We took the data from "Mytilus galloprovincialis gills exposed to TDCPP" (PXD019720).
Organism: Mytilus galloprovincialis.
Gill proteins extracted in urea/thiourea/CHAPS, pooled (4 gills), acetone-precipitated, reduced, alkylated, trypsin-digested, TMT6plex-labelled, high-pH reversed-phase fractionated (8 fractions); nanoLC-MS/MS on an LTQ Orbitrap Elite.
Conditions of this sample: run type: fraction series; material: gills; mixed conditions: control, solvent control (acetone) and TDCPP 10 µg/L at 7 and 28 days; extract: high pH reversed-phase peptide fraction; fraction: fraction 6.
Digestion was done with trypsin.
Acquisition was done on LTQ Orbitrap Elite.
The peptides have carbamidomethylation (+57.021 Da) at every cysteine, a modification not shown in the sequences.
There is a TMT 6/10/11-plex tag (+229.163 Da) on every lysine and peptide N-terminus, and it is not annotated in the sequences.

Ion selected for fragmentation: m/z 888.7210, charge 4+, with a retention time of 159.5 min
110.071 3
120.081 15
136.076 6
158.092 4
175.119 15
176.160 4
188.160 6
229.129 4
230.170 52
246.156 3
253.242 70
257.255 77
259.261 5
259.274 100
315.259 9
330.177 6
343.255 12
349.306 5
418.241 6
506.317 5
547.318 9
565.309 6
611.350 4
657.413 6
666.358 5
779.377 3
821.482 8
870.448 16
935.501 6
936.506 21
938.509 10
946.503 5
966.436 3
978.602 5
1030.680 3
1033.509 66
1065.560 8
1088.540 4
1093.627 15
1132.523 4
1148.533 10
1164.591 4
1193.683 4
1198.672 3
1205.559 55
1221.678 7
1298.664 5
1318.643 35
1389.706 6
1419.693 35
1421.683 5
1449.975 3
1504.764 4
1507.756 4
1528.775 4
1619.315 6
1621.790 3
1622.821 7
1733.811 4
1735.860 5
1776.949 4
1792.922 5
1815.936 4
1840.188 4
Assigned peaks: y1 at 175.119, y2 at 246.156, y4 at 418.241, y5 at 565.309, y6 at 666.358, y8 at 870.448, y9 at 1033.509, y10 at 1148.533, y11 at 1205.559, y12 at 1318.643, y13 at 1419.693, y14 at 1776.949, b1 at 343.255, b2 at 506.317, b4 at 978.602, b5 at 1093.627, b5 2+ at 547.318, b6 at 1221.678, b6 2+ at 611.350, y1-NH3 at 158.092, y2-NH3 at 229.129, y3-NH3 at 330.177, a1 at 315.259, imm F at 120.081, imm Y at 136.076, tag ion at 230.170
Top hit: LYKDDQPLDDNKTLGDYGFTFATAR
Match confidence: secure, 99%
Formula: C152[13C]12H250N35[15N]3O49 | Theoretical neutral mass: 3550.8552 Da | Share of listed intensity explained: 49% | Bonds covered: 17 of 24 | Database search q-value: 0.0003 | Order taken from the database: K3-D4, P7-N11, G18-F19, A22-T23